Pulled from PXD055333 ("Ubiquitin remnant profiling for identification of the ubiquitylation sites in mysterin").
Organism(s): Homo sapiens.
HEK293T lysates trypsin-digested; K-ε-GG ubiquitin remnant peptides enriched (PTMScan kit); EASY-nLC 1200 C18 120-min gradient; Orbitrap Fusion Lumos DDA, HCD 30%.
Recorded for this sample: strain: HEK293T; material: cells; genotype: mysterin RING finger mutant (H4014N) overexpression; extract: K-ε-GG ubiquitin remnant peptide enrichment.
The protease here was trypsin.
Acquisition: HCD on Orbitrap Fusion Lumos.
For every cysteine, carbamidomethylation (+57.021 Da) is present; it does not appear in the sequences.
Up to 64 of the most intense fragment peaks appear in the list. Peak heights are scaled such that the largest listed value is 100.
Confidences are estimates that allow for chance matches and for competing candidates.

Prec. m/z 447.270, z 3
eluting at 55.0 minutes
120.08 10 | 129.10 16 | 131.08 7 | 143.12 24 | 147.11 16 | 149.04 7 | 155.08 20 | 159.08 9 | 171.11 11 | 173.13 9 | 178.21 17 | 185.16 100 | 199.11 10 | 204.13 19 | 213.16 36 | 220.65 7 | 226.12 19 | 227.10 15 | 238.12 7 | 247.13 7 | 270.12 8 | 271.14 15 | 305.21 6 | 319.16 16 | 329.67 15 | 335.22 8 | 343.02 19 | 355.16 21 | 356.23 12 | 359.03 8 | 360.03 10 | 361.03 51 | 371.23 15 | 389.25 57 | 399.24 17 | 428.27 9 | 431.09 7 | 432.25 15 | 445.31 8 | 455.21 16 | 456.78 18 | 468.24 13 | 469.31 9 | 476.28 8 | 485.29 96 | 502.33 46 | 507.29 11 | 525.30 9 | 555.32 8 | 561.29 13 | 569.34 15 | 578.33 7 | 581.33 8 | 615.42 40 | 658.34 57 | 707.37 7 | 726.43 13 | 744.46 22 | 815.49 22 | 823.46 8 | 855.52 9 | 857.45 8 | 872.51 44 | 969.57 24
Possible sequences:
1) LVGTPGAELLK[+114.0429]K (99%)
Modifications: a diglycine remnant of ubiquitin on K11
Formula: C60H106N16O18
Intensity explained: 58%
Organism: Homo sapiens
Measured neutral mass: 1338.788 Da
Marked peaks: 147.11 y1, 389.25 y2, 502.33 y3, 615.42 y4, 744.46 y5, 815.49 y6, 872.51 y7, 969.57 y8, 485.29 y8++, 213.16 b2, 525.30 b6, 129.10 y1-H2O, 476.28 y8-H2O++, 555.32 y10-H2O++, 507.29 b6-H2O, 578.33 b7-H2O, 707.37 b8-H2O, 185.16 a2, 131.08 int GT-CO, 155.08 int PG, 159.08 int GT, 171.11 int TP-CO, 199.11 int TP, 226.12 int PGA, 355.16 int PGAE, 356.23 int LK[+114.0429], 468.24 int PGAEL, 469.31 int LLK[+114.0429], 581.33 int PGAELL